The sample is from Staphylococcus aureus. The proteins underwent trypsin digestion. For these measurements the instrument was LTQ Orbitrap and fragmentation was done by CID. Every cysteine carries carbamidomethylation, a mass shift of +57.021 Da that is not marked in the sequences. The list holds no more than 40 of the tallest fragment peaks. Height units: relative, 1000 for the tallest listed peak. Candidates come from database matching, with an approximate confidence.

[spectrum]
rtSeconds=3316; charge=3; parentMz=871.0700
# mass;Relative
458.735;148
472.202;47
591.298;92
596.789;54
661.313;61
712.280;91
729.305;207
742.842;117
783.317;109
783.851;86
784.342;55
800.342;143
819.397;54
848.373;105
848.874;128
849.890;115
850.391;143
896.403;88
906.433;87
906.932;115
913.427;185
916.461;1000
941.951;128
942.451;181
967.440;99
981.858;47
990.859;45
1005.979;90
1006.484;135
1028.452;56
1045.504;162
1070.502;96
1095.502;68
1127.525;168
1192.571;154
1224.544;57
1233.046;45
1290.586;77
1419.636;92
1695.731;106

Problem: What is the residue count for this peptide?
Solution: Peptide length = 23 residues.

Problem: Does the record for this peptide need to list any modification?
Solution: None to report.

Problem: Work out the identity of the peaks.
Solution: 591.30 (y5), 916.46 (y8 +PDI), 458.74 (y8^2+), 1045.50 (y9 +E), 1192.57 (y10 +F), 596.79 (y10^2+), 661.31 (y11^2+ +E), 742.84 (y12^2+ +Y), 849.89 (y14^2+ +DV), 906.43 (y15^2+ +L), 941.95 (y16^2+ +A), 1005.98 (y18^2+ +GA), 1070.50 (y19^2+ +E), 472.20 (b4), 729.31 (b7 +EGA), 800.34 (b8 +A), 913.43 (b9 +L), 1028.45 (b10 +D), 1127.53 (b11 +V), 1290.59 (b12 +Y), 1419.64 (b13 +E), 1695.73 (b15 +FE), 712.28 (b7-NH3), 783.32 (b8-NH3), 896.40 (b9-NH3), 850.39 (y14^2+ iso1), 906.93 (y15^2+ iso1), 942.45 (y16^2+ iso1), 1006.48 (y18^2+ iso1)

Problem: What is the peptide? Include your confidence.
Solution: DNEIEGAALDVYEFEPDITDDLK (confidence 99%)

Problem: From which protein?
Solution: Putative 2-hydroxyacid dehydrogenase SAV2305 (SAV2305, Q99RW8), residues 251 to 273.

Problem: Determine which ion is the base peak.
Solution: m/z 916.461 is identified as y8, representing the last 8 residues (PDITDDLK), charge 1+.

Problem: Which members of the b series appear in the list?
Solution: b4, b7, b8, b9, b10, b11, b12, b13 and b15.

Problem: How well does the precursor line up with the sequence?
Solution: Theory gives m/z 871.0693; the error is then +0.8 ppm.